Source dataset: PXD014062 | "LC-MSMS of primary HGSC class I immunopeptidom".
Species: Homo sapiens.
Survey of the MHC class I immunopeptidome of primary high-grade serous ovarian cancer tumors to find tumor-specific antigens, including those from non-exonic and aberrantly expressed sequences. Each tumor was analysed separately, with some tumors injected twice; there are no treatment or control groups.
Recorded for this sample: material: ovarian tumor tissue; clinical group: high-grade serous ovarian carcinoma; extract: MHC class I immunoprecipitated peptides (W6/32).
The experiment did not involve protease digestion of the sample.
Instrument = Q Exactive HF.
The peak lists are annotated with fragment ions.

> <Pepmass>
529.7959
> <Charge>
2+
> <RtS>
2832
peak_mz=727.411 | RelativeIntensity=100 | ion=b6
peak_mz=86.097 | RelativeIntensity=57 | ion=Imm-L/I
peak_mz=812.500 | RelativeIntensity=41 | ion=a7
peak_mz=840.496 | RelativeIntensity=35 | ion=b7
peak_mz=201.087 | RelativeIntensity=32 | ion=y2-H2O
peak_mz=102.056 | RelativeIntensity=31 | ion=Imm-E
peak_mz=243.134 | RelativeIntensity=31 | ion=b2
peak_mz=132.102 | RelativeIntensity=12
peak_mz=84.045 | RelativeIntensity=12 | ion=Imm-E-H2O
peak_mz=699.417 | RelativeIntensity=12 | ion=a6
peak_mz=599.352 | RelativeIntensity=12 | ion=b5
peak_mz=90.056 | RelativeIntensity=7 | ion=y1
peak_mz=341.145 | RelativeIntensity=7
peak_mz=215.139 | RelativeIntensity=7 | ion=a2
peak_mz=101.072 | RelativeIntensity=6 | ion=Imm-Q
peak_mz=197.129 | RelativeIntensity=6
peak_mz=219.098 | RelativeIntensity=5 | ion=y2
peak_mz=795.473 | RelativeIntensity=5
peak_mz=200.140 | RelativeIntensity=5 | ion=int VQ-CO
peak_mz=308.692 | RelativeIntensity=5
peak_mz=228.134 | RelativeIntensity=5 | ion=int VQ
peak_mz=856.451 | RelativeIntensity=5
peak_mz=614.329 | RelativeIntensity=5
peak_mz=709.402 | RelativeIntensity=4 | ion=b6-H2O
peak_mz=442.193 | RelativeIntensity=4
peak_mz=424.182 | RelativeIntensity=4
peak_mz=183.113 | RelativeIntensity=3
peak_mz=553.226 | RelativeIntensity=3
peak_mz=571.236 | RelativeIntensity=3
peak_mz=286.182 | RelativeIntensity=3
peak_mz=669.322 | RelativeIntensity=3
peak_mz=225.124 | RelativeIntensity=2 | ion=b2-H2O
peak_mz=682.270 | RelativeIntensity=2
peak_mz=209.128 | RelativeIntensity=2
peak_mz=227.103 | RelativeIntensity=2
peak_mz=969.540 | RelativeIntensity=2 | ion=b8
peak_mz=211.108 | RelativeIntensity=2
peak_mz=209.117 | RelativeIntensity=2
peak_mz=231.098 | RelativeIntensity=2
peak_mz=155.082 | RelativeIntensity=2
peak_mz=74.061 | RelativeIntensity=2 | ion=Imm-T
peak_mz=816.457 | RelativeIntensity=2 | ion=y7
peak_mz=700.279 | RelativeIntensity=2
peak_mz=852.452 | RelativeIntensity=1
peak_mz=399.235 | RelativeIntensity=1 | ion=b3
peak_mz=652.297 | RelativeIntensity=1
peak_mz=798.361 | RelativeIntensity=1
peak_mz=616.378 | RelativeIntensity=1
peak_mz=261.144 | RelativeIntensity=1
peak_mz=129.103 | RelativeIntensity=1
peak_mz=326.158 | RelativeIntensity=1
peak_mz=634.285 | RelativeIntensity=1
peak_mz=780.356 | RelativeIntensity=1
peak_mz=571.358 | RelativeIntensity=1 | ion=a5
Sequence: IERTVQIEA [99%]
PTMs: none | Elemental formula: C45H79N13O16 | Calculated mass: 1057.5768 Da | Share of listed intensity explained: 82% | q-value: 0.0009 | From protein: Septin-2 (SEPTIN2, Q15019) | Location: 75-83